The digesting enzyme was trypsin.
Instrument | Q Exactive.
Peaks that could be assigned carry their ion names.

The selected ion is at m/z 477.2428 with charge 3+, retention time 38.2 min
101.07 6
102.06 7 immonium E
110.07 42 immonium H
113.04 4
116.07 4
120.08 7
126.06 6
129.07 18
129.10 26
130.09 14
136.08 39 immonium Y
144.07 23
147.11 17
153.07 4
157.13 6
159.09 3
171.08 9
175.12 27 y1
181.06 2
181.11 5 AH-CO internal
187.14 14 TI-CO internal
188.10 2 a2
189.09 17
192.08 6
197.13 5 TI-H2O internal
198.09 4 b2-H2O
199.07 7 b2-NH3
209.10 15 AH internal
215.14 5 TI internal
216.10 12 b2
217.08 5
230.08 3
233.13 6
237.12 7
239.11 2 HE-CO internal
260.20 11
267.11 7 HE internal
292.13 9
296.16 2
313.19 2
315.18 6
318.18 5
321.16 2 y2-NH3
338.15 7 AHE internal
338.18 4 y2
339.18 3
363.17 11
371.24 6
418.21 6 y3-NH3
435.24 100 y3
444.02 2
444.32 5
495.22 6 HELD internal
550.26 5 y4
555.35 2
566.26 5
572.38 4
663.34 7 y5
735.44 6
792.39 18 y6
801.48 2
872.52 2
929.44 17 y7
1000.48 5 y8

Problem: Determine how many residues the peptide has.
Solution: 12 amino acid residues.

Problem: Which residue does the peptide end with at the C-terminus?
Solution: Arginine, R.

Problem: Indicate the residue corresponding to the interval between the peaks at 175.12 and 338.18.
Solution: The residue mass of tyrosine (Y) is 163.06, which matches the gap of 163.06.

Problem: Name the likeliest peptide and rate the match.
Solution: TNTIAHELDPYR (prob. 99%)